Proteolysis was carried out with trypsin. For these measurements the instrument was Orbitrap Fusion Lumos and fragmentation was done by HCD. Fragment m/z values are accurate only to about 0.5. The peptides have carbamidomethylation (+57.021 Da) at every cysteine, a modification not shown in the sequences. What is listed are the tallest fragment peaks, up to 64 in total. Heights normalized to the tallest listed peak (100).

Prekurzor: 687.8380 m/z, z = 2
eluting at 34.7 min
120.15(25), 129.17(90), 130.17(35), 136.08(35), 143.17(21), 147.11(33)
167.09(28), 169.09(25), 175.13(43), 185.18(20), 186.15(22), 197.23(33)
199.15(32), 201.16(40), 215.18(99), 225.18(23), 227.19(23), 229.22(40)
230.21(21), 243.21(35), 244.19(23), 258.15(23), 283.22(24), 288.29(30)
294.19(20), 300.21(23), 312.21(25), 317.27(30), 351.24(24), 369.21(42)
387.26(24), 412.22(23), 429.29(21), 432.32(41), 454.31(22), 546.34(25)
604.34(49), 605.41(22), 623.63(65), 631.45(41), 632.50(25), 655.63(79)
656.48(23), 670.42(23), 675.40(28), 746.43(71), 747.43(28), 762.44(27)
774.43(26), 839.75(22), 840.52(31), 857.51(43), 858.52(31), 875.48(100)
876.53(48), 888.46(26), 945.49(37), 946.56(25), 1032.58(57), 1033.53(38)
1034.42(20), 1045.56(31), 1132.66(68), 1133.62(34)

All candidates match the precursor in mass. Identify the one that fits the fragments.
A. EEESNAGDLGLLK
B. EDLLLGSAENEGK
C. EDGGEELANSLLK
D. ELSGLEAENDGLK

D
Count the b and y ions that match: 3 for A, 2 for B, 2 for C and 12 for D.

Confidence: high, 99%
Ion assignments: [(147.11, "y1"), (317.27, "y3"), (432.32, "y4"), (546.34, "y5"), (675.40, "y6"), (746.43, "y7"), (875.48, "y8"), (1045.56, "y10"), (1132.66, "y11"), (623.63, "y12²⁺"), (243.21, "b2"), (387.26, "b4"), (129.17, "y1-H2O"), (300.21, "y3-NH3"), (429.29, "y8-H2O²⁺"), (225.18, "b2-H2O"), (312.21, "b3-H2O"), (369.21, "b4-H2O"), (215.18, "a2"), (747.43, "y7 isotope"), (876.53, "y8 isotope"), (1133.62, "y11 isotope")]